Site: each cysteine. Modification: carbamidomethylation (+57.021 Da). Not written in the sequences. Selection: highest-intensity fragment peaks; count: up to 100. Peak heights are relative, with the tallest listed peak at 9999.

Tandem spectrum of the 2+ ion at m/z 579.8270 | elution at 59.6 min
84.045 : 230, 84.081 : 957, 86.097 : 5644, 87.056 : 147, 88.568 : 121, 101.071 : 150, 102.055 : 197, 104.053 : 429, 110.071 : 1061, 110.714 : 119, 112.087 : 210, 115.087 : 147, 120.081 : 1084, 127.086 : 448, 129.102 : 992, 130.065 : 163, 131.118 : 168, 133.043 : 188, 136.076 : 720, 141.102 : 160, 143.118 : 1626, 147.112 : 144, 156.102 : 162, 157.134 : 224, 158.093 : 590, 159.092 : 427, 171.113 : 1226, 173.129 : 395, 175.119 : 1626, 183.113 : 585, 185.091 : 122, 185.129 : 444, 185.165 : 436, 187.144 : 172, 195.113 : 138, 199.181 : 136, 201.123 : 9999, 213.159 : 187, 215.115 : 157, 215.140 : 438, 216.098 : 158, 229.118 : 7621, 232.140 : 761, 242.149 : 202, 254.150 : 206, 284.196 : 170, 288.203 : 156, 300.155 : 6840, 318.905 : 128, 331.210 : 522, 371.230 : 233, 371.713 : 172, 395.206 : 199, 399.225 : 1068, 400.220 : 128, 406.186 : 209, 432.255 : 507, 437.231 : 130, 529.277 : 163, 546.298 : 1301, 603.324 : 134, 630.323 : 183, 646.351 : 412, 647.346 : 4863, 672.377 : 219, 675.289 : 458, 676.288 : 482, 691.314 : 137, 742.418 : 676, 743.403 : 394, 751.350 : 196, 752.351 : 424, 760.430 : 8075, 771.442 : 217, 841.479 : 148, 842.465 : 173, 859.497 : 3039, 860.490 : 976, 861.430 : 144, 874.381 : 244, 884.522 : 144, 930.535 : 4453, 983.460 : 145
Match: DIAVLTNTVGR
Match confidence: 99%
Also possible: none in contention
Modified residues: none | Chemical formula: C49H87N15O17 | Calculated mass: 1157.6404 Da | Precursor mass error: -0.9 ppm | Bonds covered: 9 of 10 | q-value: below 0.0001 | Protein's organism: Dreissena polymorpha | Observed mass: 1157.639 Da | Stretches of unproven order: D1-I2
Labelled peaks: imm(L/I) 86.097 | imm(N) 87.056 | imm(R-NH3) 112.087 | internal AV-CO 143.118 | internal IA-CO 157.134 | y1-NH3+ 158.093 | internal AV 171.113 | y1+ 175.119 | internal IA 185.129 | internal VL-CO 185.165 | internal LT-CO 187.144 | a2+ 201.123 | internal VL 213.159 | y2-NH3+ 215.115 | internal LT 215.140 | internal TN 216.098 | b2+ 229.118 | y2+ 232.140 | internal IAV 284.196 | b3+ 300.155 | y3+ 331.210 | a4+ 371.230 | y7-H2O++ 371.713 | b4+ 399.225 | y4+ 432.255 | y5-NH3+ 529.277 | y5+ 546.298 | y6-NH3+ 630.323 | y6+ 647.346 | y7-H2O+ 742.418 | y7-NH3+ 743.403 | y7+ 760.430 | y8-NH3+ 842.465 | y8+ 859.497 | y9+ 930.535

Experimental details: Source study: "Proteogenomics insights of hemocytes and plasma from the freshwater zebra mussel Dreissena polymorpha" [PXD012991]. Taxonomy: Dreissena polymorpha. Digestion was done with trypsin. Spectra were acquired on Q Exactive.